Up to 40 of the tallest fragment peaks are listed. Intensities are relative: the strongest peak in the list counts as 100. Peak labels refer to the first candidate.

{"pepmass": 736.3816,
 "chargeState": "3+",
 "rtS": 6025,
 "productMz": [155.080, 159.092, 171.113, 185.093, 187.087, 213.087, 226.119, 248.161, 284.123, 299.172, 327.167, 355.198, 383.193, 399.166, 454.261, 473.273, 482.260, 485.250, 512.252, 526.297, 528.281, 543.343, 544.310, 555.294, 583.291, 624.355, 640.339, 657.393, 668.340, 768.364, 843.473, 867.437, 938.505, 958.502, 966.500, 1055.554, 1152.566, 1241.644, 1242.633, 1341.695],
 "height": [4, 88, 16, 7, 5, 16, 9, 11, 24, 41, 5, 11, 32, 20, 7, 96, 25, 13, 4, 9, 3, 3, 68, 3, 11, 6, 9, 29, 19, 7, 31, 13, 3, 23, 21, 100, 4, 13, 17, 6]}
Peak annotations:
- 155.080: PG internal
- 159.092: Imm-W
- 171.113: b2
- 185.093: PD-CO internal
- 213.087: PD internal
- 226.119: PQ internal
- 248.161: y2
- 284.123: PGE internal
- 299.172: b3
- 327.167: PQT internal
- 383.193: PGEV internal
- 399.166: WPD internal
- 473.273: y4
- 482.260: PGEVV internal
- 485.250: b4
- 512.252: PDWI internal
- 526.297: y5-H2O
- 528.281: y9++
- 544.310: y5
- 583.291: PDWIA internal
- 657.393: y6
- 668.340: PGEVVW internal
- 768.364: b7
- 843.473: y7
- 867.437: b8
- 938.505: a9
- 958.502: y8
- 966.500: b9
- 1055.554: y9
- 1241.644: y10
Putative peptide: GLQWPGEVVWPDWIAPQTK
Chance of being right: 0.99
Formula: C106H151N25O27
Calculated monoisotopic mass: 2206.1211 Da
Protein match: alpha-glucosidase (SMACR_08660, A0A8S8ZKC9)
Location: 384-402
Organism: Sordaria macrospora
Observed mass: 2206.123 Da
Order taken from the database: G1-L2, P5-E7, P16-Q17, T18-K19

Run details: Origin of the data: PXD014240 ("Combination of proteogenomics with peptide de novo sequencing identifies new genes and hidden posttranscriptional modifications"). Sample source (organism): Sordaria macrospora. The sample: strain: R19027 (wild type); genotype: wild type; genome: PRJNA391581; material: mycelium; time: 7 days; medium: BMM liquid medium; method: trypsin digestion, pH 8. The enzyme used for digestion was trypsin.